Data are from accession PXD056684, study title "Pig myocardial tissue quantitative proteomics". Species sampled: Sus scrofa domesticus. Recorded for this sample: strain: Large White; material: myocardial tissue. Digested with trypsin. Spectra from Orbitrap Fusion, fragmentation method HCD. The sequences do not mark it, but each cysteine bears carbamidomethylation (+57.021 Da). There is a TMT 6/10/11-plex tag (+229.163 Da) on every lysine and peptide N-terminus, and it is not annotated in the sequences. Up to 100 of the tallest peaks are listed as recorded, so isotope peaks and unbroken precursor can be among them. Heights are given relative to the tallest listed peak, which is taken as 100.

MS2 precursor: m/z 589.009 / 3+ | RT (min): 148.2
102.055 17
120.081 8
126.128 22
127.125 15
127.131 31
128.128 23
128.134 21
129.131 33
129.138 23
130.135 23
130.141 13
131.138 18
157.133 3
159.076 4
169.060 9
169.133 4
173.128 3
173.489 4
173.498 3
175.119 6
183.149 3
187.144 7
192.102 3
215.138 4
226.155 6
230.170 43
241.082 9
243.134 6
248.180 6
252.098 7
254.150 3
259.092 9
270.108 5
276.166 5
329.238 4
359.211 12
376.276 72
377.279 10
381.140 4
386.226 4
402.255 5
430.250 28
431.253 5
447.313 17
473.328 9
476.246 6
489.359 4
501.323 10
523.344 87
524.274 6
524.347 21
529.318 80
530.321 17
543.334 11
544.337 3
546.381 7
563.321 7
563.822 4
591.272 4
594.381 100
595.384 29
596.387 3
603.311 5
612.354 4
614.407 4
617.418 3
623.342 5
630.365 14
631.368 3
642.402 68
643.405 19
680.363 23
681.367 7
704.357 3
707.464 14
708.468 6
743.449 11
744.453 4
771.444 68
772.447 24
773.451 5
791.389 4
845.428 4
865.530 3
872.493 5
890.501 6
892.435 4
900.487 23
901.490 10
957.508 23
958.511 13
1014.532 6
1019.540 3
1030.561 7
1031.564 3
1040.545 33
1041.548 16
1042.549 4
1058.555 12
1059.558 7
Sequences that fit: {"EAVLEEGTIAFK": "99%"}
Modifications: only the fixed ones | Molecular formula: C75[13C]8H135N15[15N]2O24 | Calculated mass: 1764.0075 Da | Intensity explained: 82% | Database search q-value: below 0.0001 | From protein: Platelet glycoprotein 4 (CD36, A0A0B8RW07) | Location: 41-52 | Taxon: Sus scrofa
Assignments: imm(E) (102.055), imm(F) (120.081), reporter ion (126.128), reporter ion (127.125), reporter ion (127.131), reporter ion (128.128), reporter ion (128.134), reporter ion (129.131), reporter ion (129.138), reporter ion (130.135), reporter ion (130.141), reporter ion (131.138), int GT (159.076), int TI-CO (187.144), int TI (215.138), tag ion (230.170), int EE-H2O (241.082), int LE (243.134), int EE (259.092), b1 (359.211), y1 (376.276), y1 M+1 (377.279), a2 (402.255), b2 (430.250), b2 M+1 (431.253), a3 (501.323), y2 (523.344), y2 M+1 (524.347), b3 (529.318), b3 M+1 (530.321), y3 (594.381), y3 M+1 (595.384), y3 M+2 (596.387), a4 (614.407), b4 (642.402), b4 M+1 (643.405), y4 (707.464), y4 M+1 (708.468), a5 (743.449), a5 M+1 (744.453), b5 (771.444), b5 M+1 (772.447), b5 M+2 (773.451), y6 (865.530), a6 (872.493), b6 (900.487), b6 M+1 (901.490), b7 (957.508), b7 M+1 (958.511), a8 (1030.561), a8 M+1 (1031.564), b8-H2O (1040.545), b8-H2O M+1 (1041.548), b8-H2O M+2 (1042.549), b8 (1058.555), b8 M+1 (1059.558)